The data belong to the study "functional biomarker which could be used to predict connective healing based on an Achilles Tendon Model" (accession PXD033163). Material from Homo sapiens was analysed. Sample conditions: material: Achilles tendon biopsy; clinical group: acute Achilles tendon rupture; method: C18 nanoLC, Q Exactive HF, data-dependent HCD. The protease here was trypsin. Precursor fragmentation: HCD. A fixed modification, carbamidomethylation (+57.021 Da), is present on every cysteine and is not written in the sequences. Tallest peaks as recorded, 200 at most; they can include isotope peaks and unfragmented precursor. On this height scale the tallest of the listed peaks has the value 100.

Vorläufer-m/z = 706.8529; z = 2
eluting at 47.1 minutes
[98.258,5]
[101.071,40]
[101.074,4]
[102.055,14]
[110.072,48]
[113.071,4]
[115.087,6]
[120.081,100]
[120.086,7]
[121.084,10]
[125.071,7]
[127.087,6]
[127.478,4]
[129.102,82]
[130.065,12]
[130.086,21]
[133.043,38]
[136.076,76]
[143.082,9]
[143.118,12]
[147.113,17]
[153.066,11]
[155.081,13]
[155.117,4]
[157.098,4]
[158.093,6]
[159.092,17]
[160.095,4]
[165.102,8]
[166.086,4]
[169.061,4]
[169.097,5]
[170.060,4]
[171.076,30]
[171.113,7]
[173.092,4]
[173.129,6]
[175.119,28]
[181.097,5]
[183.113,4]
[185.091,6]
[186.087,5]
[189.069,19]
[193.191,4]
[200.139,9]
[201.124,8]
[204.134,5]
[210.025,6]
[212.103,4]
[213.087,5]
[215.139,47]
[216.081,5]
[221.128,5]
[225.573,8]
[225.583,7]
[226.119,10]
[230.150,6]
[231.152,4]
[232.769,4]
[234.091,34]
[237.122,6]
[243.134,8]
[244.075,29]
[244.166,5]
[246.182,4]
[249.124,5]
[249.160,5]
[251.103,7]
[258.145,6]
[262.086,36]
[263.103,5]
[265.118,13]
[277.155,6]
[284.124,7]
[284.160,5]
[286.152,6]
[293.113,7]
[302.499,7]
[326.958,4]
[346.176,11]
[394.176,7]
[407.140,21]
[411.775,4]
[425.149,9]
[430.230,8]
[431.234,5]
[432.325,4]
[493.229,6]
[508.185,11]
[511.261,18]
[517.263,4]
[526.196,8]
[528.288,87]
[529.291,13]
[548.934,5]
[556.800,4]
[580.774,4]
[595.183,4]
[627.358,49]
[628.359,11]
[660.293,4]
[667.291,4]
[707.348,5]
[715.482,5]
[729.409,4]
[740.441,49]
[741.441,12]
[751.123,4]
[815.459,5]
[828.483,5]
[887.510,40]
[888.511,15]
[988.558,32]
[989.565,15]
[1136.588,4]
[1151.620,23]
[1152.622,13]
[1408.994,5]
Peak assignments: 101.071 is imm Q, 120.081 is imm F, 121.084 is imm F isotope, 133.043 is a1, 136.076 is imm Y, 158.093 is y1-NH3, 175.119 is y1, 221.128 is int. TF-CO, 226.119 is int. PQ, 234.091 is a2, 237.122 is int. TY-CO, 244.075 is b2-H2O, 249.124 is int. TF, 262.086 is b2, 265.118 is int. TY, 286.152 is y2-NH3, 407.140 is b3-H2O, 425.149 is b3, 508.185 is b4-H2O, 511.261 is y4-NH3, 526.196 is b4, 528.288 is y4, 529.291 is y4 isotope, 627.358 is y5, 628.359 is y5 isotope, 740.441 is y6, 741.441 is y6 isotope, 887.510 is y7, 888.511 is y7 isotope, 988.558 is y8, 989.565 is y8 isotope, 1151.620 is y9, 1152.622 is y9 isotope
Peptide call: CTYTFIVPQQR (confident)
Mods: only the fixed ones
Elemental formula: C63H97N17O18S
Precursor mass error: -0.4 ppm
Explained intensity: 54%
Backbone bonds with an ion: 7 of 10
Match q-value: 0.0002
Taxon: Homo sapiens